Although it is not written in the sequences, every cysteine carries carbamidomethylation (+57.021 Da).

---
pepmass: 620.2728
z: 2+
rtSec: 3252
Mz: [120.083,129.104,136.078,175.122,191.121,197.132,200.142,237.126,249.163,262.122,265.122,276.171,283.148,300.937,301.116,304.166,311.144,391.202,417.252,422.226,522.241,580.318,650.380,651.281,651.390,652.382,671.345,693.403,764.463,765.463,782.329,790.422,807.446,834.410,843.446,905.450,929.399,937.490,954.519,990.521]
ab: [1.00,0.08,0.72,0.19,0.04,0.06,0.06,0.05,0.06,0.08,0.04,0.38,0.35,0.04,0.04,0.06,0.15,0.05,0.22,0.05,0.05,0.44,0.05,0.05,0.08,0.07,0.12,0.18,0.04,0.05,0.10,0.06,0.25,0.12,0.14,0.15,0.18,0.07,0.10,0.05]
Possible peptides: {"FYFMEMN[Deamidated]TR": "99%"}
Calculated mass: 1238.5100 Da
Precursor error: +17.0 ppm
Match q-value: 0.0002
Assigned peaks: {"Imm-F": 120.083, "Imm-Y": 136.078, "y1+": 175.122, "y2+": 276.171, "a2+": 283.148, "b2+": 311.144, "y3+": 391.202, "y4+": 522.241, "y5+": 651.281, "y6+": 782.329, "y7+": 929.399}

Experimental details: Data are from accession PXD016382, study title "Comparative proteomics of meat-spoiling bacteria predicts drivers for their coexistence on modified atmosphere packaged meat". Conditions of this sample: material: bacterial cells; medium: meat simulation medium; time: exponential growth phase. Digest: trypsin. The instrument in this experiment was Q Exactive HF-X; ions were fragmented by HCD.